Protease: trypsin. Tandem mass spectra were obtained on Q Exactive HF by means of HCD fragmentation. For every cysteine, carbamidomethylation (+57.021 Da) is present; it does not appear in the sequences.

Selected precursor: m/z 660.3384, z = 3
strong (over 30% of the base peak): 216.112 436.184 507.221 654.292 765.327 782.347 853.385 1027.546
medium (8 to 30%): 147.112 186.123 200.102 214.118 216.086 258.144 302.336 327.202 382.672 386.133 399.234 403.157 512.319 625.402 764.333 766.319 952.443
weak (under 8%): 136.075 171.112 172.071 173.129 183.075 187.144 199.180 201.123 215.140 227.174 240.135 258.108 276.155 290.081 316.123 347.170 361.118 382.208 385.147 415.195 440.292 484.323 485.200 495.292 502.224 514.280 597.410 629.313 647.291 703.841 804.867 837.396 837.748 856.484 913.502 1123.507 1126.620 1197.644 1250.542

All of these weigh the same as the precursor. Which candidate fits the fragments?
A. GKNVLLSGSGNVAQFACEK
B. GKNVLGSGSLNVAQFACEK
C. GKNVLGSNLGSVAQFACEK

Option A: GKNVLLSGSGNVAQFACEK.

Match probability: 99%
Peaks accounted for:
y7+ 853.39
y5+ 654.29
y6+ 782.35
y4+ 507.22
y6-NH3+ 765.33
y3+ 436.18
b11+ 1027.55
b2+ 186.12
b5+ 512.32
y6-H2O++ 382.67
internal-NV 214.12
b6+ 625.40
y8+ 952.44
internal-AQ 200.10
b4+ 399.23
internal-NVL 327.20
y1+ 147.11
y6-H2O+ 764.33
y2-H2O+ 258.14
b10+ 913.50
y2+ 276.16
b12+ 1126.62
b9+ 856.48
internal-AQF 347.17
b13+ 1197.64
internal-GSGN 316.12
a5+ 484.32
internal-CE 290.08
b4-NH3+ 382.21
a6+ 597.41
internal-LL 227.17
internal-LL-CO 199.18
internal-LS 201.12
y12-NH3+ 1250.54
internal-ACE 361.12
b5-NH3+ 495.29
internal-VA 171.11
internal-LS-CO 173.13
b11++ 514.28
y10+ 1123.51
internal-GN 172.07